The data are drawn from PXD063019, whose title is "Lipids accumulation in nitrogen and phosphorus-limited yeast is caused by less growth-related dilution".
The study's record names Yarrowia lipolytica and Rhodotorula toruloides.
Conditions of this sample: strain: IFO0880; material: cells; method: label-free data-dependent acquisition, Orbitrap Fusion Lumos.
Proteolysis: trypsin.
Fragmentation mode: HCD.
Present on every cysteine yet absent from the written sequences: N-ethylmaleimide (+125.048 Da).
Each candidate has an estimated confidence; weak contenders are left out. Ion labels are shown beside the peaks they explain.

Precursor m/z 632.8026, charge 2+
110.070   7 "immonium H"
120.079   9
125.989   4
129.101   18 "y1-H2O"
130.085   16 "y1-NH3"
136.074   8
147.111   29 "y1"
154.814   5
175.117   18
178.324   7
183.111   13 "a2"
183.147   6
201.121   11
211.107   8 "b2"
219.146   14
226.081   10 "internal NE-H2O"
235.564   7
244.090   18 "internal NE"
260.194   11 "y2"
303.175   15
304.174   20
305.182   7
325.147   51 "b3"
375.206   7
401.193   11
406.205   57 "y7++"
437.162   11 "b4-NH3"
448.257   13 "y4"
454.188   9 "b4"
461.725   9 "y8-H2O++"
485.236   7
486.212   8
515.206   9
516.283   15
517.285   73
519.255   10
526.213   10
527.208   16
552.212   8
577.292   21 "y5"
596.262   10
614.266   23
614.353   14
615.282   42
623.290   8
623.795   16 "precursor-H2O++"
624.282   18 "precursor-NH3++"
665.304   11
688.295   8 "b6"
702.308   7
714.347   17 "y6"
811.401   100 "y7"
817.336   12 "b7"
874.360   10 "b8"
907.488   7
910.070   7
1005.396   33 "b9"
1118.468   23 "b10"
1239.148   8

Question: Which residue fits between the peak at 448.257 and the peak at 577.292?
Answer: Gap of 129.035 observed, consistent with residue mass 129.043 for glutamate (E).

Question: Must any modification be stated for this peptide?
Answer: Yes. Reportable: cyclisation to pyroglutamate on the N-terminus.

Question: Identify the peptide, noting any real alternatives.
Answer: {"[-17.0265]-QVNEPHEGMIK": "almost certain"}